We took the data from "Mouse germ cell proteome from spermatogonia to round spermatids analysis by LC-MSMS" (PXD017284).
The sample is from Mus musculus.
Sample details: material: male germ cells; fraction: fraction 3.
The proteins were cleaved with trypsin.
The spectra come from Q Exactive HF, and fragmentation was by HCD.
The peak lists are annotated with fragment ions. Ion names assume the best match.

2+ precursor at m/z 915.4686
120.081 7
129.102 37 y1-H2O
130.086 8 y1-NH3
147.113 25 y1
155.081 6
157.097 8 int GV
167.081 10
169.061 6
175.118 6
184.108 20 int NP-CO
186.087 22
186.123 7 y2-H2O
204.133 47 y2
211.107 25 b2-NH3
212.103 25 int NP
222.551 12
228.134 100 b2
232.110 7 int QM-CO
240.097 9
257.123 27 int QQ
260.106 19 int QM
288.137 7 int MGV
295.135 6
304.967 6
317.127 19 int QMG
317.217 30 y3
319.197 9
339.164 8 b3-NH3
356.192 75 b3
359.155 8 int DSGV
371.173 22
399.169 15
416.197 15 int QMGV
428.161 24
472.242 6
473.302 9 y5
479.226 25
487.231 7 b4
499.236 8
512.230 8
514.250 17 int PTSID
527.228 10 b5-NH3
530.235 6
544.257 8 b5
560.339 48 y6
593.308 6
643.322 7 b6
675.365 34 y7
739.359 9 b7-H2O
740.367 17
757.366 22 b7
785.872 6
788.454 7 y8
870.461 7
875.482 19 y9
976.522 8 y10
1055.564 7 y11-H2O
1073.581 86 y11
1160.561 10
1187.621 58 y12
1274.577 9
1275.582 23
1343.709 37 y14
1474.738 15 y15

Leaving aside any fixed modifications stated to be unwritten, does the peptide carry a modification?
No modifications to list.

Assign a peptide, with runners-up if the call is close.
VQQMGVNPTSIDSGVIGK
Estimated probability: 0.99
Not ruled out: none in contention

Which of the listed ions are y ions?
y1, y2, y3, y5, y6, y7, y8, y9, y10, y11, y12, y14 and y15.

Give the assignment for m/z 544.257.
Identity of m/z 544.257: b5 - the first 5 residues (VQQMG), charge 1+.